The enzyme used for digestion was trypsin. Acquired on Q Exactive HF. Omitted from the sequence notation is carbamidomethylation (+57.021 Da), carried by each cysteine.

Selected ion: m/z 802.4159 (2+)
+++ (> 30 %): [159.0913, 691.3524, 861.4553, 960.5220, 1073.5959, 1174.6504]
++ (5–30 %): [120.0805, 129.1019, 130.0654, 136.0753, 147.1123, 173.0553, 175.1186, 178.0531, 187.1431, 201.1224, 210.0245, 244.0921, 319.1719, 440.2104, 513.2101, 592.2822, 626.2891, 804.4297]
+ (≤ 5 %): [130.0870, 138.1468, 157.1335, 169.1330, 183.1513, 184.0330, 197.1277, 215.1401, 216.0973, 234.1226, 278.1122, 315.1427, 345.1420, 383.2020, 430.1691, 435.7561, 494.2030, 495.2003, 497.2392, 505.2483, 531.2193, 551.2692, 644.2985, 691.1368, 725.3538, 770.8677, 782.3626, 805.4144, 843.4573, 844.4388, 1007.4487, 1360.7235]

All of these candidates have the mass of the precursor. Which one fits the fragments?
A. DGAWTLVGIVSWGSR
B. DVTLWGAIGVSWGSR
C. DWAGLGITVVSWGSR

DGAWTLVGIVSWGSR, labeled A. Matches among the b and y ions: 16 for A, 6 for B and 7 for C.

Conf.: almost certain, 99%
Assignments: 175.12 (y1); 319.17 (y3); 505.25 (y4); 592.28 (y5); 691.35 (y6); 804.43 (y7); 861.46 (y8); 960.52 (y9); 1073.60 (y10); 1174.65 (y11); 1360.72 (y12); 173.06 (b2); 244.09 (b3); 430.17 (b4); 531.22 (b5); 644.30 (b6); 843.46 (y8-H2O); 844.44 (y8-NH3); 513.21 (b5-H2O); 626.29 (b6-H2O); 725.35 (b7-H2O); 216.10 (a3); 187.14 (int(TL-CO)); 197.13 (int(TL-H2O)); 215.14 (int(TL)); 315.14 (int(GAW)); 159.09 (imm. W)